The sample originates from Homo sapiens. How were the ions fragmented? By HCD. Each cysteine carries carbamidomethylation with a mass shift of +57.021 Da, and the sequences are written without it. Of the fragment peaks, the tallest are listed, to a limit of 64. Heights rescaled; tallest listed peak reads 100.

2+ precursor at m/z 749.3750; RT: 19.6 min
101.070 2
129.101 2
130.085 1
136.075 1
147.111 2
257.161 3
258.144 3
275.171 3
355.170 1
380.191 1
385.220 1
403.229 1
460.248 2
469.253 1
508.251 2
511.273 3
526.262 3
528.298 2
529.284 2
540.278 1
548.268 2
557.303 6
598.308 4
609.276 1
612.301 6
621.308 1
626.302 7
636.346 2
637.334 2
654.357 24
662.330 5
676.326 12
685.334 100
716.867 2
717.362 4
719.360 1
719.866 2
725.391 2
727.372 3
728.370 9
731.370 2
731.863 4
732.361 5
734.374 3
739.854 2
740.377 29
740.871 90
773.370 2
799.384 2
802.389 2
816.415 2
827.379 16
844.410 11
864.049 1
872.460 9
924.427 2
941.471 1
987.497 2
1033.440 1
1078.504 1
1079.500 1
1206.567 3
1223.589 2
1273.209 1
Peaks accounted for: 101.070 = imm Q | 129.101 = y1-18 | 130.085 = y1-17 | 147.111 = y1 | 257.161 = y2-18 | 258.144 = y2-17 | 275.171 = y2 | 355.170 = b3 | 380.191 = internal-PPGQ | 385.220 = y3-18 | 403.229 = y3 | 460.248 = y4 | 508.251 = internal-PPGQQ | 511.273 = b4 | 540.278 = y5-17 | 548.268 = b10^2 | 557.303 = y5 | 598.308 = a5 | 609.276 = b5-17 | 612.301 = b11^2 | 626.302 = b5 | 637.334 = y6-17 | 654.357 = y6 | 676.326 = b12^2 | 725.391 = y7 | 740.377 = prec-18^2 | 740.871 = prec-17^2 | 773.370 = b6 | 816.415 = a7 | 827.379 = b7-17 | 844.410 = b7 | 872.460 = y8 | 924.427 = b8-17 | 941.471 = b8 | 987.497 = y9 | 1078.504 = b10-17 | 1079.500 = b10-17 M+1 | 1206.567 = b11-17 | 1223.589 = b11
Plausible peptides:
1. (pyro)-QSRRDFAPPGQQK - fairly high
Modified residues: cyclisation to pyroglutamate on the N-terminus
Calculated mass: 1496.7484 Da
Bonds covered: 10 of 12
Order not shown by the fragments: Q1-R3